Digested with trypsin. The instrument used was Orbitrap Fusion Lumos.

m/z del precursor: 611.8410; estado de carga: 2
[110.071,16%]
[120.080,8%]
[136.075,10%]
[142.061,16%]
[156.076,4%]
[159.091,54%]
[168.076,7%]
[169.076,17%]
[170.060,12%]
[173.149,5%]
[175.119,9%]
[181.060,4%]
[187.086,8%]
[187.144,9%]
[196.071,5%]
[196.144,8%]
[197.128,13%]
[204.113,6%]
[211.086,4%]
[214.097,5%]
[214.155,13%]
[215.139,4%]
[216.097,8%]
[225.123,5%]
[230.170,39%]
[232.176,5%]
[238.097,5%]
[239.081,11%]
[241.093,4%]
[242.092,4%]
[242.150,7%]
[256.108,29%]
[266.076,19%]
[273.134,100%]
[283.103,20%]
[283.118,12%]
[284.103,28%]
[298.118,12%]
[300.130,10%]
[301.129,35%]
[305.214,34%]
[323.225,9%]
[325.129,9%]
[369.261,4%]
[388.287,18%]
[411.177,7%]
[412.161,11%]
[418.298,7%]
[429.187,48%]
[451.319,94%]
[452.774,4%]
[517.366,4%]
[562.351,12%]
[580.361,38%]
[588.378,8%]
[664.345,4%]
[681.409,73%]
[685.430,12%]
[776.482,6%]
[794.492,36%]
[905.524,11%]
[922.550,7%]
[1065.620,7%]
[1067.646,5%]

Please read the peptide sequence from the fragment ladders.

The neutral mass calculated from the precursor m/z 611.8410 and charge 2+ is 1221.667 Da.

y series, C-terminal residue first, counted from water plus a proton (19.018):
y1 451.319: +432.301 = K(+304.21)
y2 580.361: +129.042 = E
y3 681.409: +101.048 = T
y4 794.492: +113.083 = L/I
y5 922.550: +128.058 = Q
Intact peptide (MH+) less the final y ion: 300.12 = a gap, perhaps H + Y, or N + W

b-ion ladder, read starting at the N-terminus, from a single proton (1.007):
b2 301.129: +300.122 = a gap, perhaps H + Y, or N + W
b3 429.187: +128.058 = Q

These singly charged ions give only part of the sequence: {300.122}QLTEK(tmtpro). Leu and Ile weigh the same, so both are written L.

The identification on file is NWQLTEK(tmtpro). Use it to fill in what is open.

- NW: calculated 300.122, observed 300.122
Peptide mass: 1221.668 Da (calculated).

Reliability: secure
Interpreted peaks: {"y1+": 451.32, "y2+": 580.36, "y3+": 681.41, "y4+": 794.49, "y5+": 922.55, "b2+": 301.13, "b3+": 429.19, "y2-H2O+": 562.35, "y4-H2O+": 776.48, "y5-NH3+": 905.52, "y5-H2O++": 452.77, "b2-H2O+": 283.12, "b2-NH3+": 284.10, "b3-H2O+": 411.18, "b3-NH3+": 412.16, "a2+": 273.13, "internal LT-CO": 187.14, "internal LT-H2O": 197.13, "internal QL-CO": 214.16, "internal LT": 215.14, "internal QL": 242.15, "immonium W": 159.09, "tag ion": 305.21}